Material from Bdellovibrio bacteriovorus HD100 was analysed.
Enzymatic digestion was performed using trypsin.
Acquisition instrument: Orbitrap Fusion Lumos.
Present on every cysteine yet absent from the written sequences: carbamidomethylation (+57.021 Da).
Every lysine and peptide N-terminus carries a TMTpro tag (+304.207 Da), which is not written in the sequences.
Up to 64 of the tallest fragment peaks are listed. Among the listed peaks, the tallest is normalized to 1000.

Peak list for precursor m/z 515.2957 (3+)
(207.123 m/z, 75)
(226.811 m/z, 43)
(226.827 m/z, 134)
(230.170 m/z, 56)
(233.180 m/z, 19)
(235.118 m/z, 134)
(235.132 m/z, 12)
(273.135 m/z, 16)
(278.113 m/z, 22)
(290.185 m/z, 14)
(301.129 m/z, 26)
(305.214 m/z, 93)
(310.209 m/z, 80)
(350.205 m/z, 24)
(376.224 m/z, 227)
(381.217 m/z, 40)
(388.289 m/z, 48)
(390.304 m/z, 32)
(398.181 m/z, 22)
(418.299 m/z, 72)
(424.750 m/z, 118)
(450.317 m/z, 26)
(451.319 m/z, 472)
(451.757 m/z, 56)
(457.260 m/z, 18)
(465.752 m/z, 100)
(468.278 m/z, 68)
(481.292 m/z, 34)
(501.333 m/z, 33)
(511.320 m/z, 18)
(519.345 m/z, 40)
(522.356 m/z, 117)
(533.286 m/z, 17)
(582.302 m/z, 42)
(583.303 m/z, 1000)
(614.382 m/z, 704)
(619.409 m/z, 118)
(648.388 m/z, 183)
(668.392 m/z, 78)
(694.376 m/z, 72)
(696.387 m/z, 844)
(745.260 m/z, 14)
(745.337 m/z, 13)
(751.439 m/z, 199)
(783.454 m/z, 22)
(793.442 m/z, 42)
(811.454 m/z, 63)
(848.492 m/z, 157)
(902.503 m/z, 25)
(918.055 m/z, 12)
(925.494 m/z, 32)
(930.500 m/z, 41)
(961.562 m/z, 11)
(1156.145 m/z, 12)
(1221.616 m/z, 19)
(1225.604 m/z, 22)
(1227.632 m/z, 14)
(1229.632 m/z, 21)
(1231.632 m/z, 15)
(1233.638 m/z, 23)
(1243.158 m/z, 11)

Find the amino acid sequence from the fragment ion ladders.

Precursor at m/z 515.2957 and 3+, hence neutral mass 1542.865 Da.

The y-ion series, read from the C-terminus, with a start of 19.018 (water plus a proton):
y1 451.319: +432.301 = K(+304.21)
y2 614.382: +163.063 = Y
y3 751.439: +137.057 = H
y4 848.492: +97.053 = P
Last y -> MH+ (whole peptide): 695.38 = residues left unassigned

b-ion ladder, read starting at the N-terminus, from a single proton (1.007):
b1 468.278: +467.271 = Y with the terminal +304.21
b2 583.303: +115.025 = D
b3 696.387: +113.084 = L/I
b4 793.442: +97.055 = P
b5 930.500: +137.058 = H
Whole peptide (MH+, less water) minus the last b ion: 595.36 = perhaps K(+304.21) + Y (order unknown)

The peptide assignment is YDLPHYK, for which the calculated mass is 1542.869 Da. The mass differences alone cannot distinguish L from I.

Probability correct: 99%
Peak annotations: [(207.123, "int. PH-CO"), (235.118, "int. PH"), (273.135, "int. HY-CO"), (301.129, "int. HY"), (305.214, "tag ion"), (376.224, "y3^2+"), (398.181, "int. PHY"), (424.750, "y4^2+"), (451.319, "y1"), (465.752, "b5^2+"), (468.278, "b1"), (481.292, "y5^2+"), (583.303, "b2"), (614.382, "y2"), (668.392, "a3"), (696.387, "b3"), (751.439, "y3"), (793.442, "b4"), (848.492, "y4"), (902.503, "a5"), (930.500, "b5")]